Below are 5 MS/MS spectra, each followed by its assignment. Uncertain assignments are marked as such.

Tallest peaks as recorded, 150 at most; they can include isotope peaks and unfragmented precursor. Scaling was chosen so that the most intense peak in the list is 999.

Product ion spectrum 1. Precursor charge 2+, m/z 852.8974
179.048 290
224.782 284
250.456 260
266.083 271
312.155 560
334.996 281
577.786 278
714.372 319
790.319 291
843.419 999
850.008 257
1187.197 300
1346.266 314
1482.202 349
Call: (tmt)-EFHAEPVDVWSC(cam) 90%
Modifications: a TMT 6/10/11-plex tag on the N-terminus and carbamidomethylation on C12; Formula: C74[13C]4H110N17[15N]O23S; Bond coverage: 5 of 11
Peak assignments: b5 = 843.419, internal PVD = 312.155, b4 = 714.372, y1 = 179.048, b8^2 = 577.786, y2 = 266.083

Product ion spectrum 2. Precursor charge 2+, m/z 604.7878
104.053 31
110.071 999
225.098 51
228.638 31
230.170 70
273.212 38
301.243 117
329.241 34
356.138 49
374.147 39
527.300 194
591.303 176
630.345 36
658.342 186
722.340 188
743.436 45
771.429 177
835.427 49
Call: (tmt)-VM(ox)DMLHSM 98%
Modifications: a TMT 6/10/11-plex tag on the N-terminus and oxidation on M2; Formula: C47[13C]4H86N11[15N]O15S3; Bond coverage: 4 of 7
Peak assignments: immonium H = 110.071, b3-64 = 527.300, b4 = 722.340, b4-64 = 658.342, b5-64 = 771.429, b3 = 591.303, a1 = 301.243, tag ion = 230.170, internal HS = 225.098, b5 = 835.427, y3-18 = 356.138, y3 = 374.147, b1 = 329.241, immonium M = 104.053

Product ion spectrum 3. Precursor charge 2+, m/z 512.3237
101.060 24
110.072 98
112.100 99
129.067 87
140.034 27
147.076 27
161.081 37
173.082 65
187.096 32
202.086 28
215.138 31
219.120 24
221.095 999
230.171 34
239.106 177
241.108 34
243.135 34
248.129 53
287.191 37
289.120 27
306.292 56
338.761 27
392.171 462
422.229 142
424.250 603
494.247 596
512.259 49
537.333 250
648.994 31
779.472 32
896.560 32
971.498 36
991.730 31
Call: (tmt)-GHILELL 40%; else (tmt)-GHLLELL 40%
Peak assignments for the first candidate: b2 = 424.250, b3 = 537.333, immonium H = 110.072, b1 = 287.191, tag ion = 230.171, b5 = 779.472

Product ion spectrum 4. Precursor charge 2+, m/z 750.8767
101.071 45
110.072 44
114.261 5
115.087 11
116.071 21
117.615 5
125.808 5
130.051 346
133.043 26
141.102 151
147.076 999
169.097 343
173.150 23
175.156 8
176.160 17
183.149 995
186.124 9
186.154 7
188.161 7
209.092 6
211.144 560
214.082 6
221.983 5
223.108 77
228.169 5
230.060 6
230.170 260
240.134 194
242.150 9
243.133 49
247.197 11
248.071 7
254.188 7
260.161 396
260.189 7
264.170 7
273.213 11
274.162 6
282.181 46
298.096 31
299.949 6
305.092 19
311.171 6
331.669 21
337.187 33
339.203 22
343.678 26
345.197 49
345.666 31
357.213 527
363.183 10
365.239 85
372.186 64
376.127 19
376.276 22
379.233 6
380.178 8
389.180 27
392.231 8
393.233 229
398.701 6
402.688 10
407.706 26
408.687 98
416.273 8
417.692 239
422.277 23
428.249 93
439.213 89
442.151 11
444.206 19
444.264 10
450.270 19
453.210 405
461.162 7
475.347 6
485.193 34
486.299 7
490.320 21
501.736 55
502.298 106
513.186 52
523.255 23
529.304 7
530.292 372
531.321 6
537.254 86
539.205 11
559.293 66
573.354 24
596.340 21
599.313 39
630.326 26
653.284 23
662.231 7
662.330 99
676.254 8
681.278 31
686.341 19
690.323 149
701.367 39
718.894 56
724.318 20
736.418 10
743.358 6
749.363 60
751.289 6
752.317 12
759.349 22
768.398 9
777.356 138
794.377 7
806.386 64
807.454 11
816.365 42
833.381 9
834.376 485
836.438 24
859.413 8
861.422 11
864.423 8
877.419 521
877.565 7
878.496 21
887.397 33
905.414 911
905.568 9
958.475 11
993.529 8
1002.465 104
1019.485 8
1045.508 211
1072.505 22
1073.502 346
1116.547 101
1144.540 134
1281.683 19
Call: (tmt)-YHC(cam)SGAPAAPLQ 99%
Modifications: a TMT 6/10/11-plex tag on the N-terminus and carbamidomethylation on C3; Formula: C63[13C]4H102N17[15N]O19S; Bond coverage: 11 of 11
Peak assignments: y1 = 147.076, internal PL-28 = 183.149, b6 = 905.414, internal PL = 211.144, y3 = 357.213, a6 = 877.419, b5 = 834.376, b6^2 = 453.210, y2 = 260.161, b2 = 530.292, b8 = 1073.502, internal AP = 169.097, tag ion = 230.170, b1 = 393.233, a8 = 1045.508, internal APA = 240.134, internal AP-28 = 141.102, b3 = 690.323, b4 = 777.356, b9 = 1144.540, a2 = 502.298, b7 = 1002.465, a9 = 1116.547, a3 = 662.330, y4 = 428.249, b8^2 = 537.254, a1 = 365.239, a5 = 806.386, a4 = 749.363, b7^2 = 501.736, y2-17 = 243.133, internal APL = 282.181, immonium Q = 101.071, immonium H = 110.072, b5-18 = 816.365, b6-18 = 887.397, internal PAAP = 337.187, internal HC(cam) = 298.096, immonium C(cam) = 133.043, y3-18 = 339.203, b4-18 = 759.349, y6 = 596.340, internal PAAPL = 450.270, b6-18^2 = 444.206, internal C(cam)SG = 305.092, internal C(cam)SGA = 376.127, internal HC(cam)SG = 442.151, y2-18 = 242.150, internal C(cam)S = 248.071, internal C(cam)S-18 = 230.060, internal APAA = 311.171

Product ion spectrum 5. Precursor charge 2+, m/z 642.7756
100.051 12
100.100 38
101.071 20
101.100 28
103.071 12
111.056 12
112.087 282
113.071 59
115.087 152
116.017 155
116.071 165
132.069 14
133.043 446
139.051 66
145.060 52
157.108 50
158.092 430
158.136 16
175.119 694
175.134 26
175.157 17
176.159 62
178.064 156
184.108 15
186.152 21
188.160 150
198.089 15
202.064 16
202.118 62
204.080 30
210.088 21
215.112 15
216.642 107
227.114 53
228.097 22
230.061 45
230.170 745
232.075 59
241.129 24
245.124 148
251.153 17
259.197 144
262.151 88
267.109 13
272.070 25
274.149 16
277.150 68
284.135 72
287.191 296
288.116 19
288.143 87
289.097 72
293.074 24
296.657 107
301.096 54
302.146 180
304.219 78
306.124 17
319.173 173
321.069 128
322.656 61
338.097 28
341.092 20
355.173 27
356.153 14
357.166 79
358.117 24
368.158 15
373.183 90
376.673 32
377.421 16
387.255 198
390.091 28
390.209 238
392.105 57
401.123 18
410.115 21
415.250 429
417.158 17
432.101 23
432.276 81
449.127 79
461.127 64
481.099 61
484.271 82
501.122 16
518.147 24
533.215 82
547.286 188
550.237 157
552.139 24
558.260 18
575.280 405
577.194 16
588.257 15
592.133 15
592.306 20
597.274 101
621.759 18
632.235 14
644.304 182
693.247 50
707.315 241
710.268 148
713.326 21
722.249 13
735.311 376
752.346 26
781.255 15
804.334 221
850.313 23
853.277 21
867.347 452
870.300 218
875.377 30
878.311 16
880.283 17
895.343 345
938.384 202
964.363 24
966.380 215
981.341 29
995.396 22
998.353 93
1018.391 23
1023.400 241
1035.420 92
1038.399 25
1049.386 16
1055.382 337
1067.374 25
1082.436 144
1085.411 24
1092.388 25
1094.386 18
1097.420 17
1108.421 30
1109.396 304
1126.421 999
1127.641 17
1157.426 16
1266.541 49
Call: (tmt)-GQC(cam)C(cam)C(cam)AGSR 99%
Modifications: a TMT 6/10/11-plex tag on the N-terminus, carbamidomethylation on C3, carbamidomethylation on C4 and carbamidomethylation on C5; Formula: C44[13C]4H82N17[15N]O17S3; Bond coverage: 8 of 8
Peak assignments: tag ion = 230.170, y1 = 175.119, a5 = 867.347, immonium C(cam) = 133.043, y1-17 = 158.092, b2 = 415.250, b3 = 575.280, b4 = 735.311, b5 = 895.343, b1 = 287.191, immonium R-17 = 112.087, a4 = 707.315, b7 = 1023.400, y4 = 390.209, y7 = 870.300, b6 = 966.380, a6 = 938.384, a2 = 387.255, a3 = 547.286, y3-17 = 302.146, y3 = 319.173, y5 = 550.237, y2-17 = 245.124, y6 = 710.268, a1 = 259.197, internal C(cam)C(cam) = 321.069, y8 = 998.353, y4-17 = 373.183, y2 = 262.151, y5-17 = 533.215, internal QC(cam)C(cam) = 449.127, internal QC(cam) = 289.097, internal C(cam)C(cam)C(cam) = 481.099, internal C(cam)A = 232.075, internal C(cam)C(cam)A = 392.105, internal GS = 145.060, y6-17 = 693.247, y1-18 = 157.108, internal C(cam)A-28 = 204.080, y8-17 = 981.341, internal C(cam)C(cam)-28 = 293.074, internal C(cam)C(cam)C(cam)A = 552.139, y7-17 = 853.277, immonium Q = 101.071, b3-17 = 558.260, b5-17 = 878.311, y5-17^2 = 267.109

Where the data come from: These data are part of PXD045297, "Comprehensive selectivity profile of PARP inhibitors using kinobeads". Source species: Homo sapiens. Digestion of the proteins employed trypsin.